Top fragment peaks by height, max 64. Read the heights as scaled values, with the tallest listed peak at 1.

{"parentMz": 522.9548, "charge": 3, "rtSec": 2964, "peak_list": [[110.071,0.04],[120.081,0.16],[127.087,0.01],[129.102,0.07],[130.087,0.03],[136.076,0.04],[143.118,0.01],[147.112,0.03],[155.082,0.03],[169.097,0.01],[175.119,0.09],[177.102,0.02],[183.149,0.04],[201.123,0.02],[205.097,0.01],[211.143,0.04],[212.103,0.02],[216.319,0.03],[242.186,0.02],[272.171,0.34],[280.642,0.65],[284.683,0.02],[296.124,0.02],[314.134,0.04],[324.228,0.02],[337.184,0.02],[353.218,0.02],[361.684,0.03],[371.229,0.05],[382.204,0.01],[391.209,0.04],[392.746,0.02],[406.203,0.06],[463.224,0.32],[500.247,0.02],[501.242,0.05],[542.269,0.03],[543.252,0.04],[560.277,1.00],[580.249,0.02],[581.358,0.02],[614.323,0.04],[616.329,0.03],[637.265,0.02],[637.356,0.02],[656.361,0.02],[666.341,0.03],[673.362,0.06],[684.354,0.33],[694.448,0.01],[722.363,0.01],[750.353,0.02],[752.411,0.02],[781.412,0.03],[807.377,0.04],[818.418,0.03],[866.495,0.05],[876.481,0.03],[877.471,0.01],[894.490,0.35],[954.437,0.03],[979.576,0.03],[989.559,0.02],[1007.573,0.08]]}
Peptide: KLEPSEPLLPGGSSR
Certainty: 99%
PTMs: none; Share of listed intensity explained: 74%; Backbone bonds with an ion: 9 of 14; From protein: Rho guanine nucleotide exchange factor 16 (Arhgef16, Q3U5C8); Residues: 565-579; Species: Mus musculus; Observed mass: 1565.843 Da; Order taken from the database: K1-L2, P4-E6, G12-S14
Identified fragments: 127.09 PG-CO internal; 155.08 PG internal; 175.12 y1; 183.15 PL-CO internal; 211.14 PL internal; 212.10 PGG internal; 242.19 b2; 280.64 y6++; 296.12 EPS-H2O internal; 314.13 EPS internal; 324.23 PLL internal; 337.18 y7++; 353.22 b3-H2O; 371.23 b3; 382.20 b7-H2O++; 391.21 b7++; 406.20 y4; 463.22 y5; 542.27 y6-H2O; 543.25 y6-NH3; 560.28 y6; 637.36 PSEPLL internal; 656.36 a6; 666.34 b6-H2O; 673.36 y7; 684.35 b6; 781.41 b7; 866.50 a8; 876.48 b8-H2O; 877.47 b8-NH3; 894.49 b8; 979.58 a9; 989.56 b9-H2O; 1007.57 b9
Apparently also in the isolation window: ANEHQGIGFLNDPR (3+), giving 272.17 y2; 501.24 y4; 580.25 b5; 614.32 y5; 637.27 b6; 750.35 b7; 807.38 b8; 818.42 y7; 954.44 b9

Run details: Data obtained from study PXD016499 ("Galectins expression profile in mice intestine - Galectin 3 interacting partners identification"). organism=Mus musculus. Sample conditions: strain: C57BL/6; material: jejunum enterocytes. The enzyme used for digestion was trypsin. Fragmentation used: HCD.